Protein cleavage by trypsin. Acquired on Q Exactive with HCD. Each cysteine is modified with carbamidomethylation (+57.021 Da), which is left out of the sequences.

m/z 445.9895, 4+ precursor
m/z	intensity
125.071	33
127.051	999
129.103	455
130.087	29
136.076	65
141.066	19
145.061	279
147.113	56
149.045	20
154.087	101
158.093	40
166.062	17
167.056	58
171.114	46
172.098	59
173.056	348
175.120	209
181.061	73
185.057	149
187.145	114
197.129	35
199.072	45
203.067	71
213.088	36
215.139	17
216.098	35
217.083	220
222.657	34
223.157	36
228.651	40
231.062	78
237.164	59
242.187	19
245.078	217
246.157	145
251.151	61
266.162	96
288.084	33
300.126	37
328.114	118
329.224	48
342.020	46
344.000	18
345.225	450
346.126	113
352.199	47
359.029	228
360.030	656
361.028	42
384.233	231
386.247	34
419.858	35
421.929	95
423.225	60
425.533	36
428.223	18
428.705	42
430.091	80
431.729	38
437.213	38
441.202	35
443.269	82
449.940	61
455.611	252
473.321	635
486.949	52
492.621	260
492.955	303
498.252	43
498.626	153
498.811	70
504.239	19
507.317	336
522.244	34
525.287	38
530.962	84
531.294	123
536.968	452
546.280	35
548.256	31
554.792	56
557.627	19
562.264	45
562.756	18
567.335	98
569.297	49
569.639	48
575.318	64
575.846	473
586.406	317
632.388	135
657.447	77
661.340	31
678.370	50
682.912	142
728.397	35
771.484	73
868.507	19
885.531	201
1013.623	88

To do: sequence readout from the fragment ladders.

With m/z 445.9895 and charge 4+, the precursor has a neutral mass of 1779.929 Da.

Starting from water plus a proton (19.018), the y series reads from the C-terminus:
y1 175.120: +156.102 = R
y2 246.157: +71.037 = A
y3 345.225: +99.068 = V
y4 473.321: +128.096 = K
y5 586.406: +113.085 = L/I
y6 657.447: +71.041 = A
y7 771.484: +114.037 = N
y8 885.531: +114.047 = N
y9 1013.623: +128.092 = K
What remains between the final y ion and the whole peptide (MH+)? 767.31 = an unread stretch

b series, read from the N-terminus, starting from a proton (1.007):
b2 173.056: +172.049 = a gap, perhaps D + G
b3 288.084: +115.028 = D

Joining the ladders at b 288.084 and y 1013.623: 480.24 = an unread stretch

Sequence with mass gaps: {172.049}D{480.24}KNNALKVAR. L stands for leucine or isoleucine, which have the same mass.

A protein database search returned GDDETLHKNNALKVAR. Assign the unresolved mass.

172.049 Da is GD, whose residues add up to 172.048.
480.24 Da is ETLH, whose residues add up to 480.233.
Calculated mass 1779.923 Da; observed 1779.929 Da.

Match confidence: 0.99
Peak annotations:
175.120 → y1 +R
246.157 → y2 +A
345.225 → y3 +V
473.321 → y4 +K
237.164 → y4^2
586.406 → y5 +L
657.447 → y6 +A
329.224 → y6^2
771.484 → y7 +N
386.247 → y7^2
885.531 → y8 +N
443.269 → y8^2
1013.623 → y9 +K
507.317 → y9^2
575.846 → y10^2 +H
384.233 → y10^3
632.388 → y11^2 +L
421.929 → y11^3
682.912 → y12^2 +T
455.611 → y12^3
498.626 → y13^3 +E
536.968 → y14^3 +D
173.056 → b2 +GD
288.084 → b3 +D
562.756 → b10^2
158.093 → y1-NH3
228.651 → y4-NH3^2
868.507 → y8-NH3
567.335 → y10-NH3^2
145.061 → a2
171.114 → internal VA
187.145 → internal TL-CO
197.129 → internal TL-H2O
203.067 → internal DD-CO
215.139 → internal TL
217.083 → internal DE-CO
223.157 → internal LH-CO
231.062 → internal DD
242.187 → internal LK
245.078 → internal DE
251.151 → internal LH
266.162 → internal HK
328.114 → internal DET-H2O
346.126 → internal DET
352.199 → internal TLH
428.223 → internal KNNA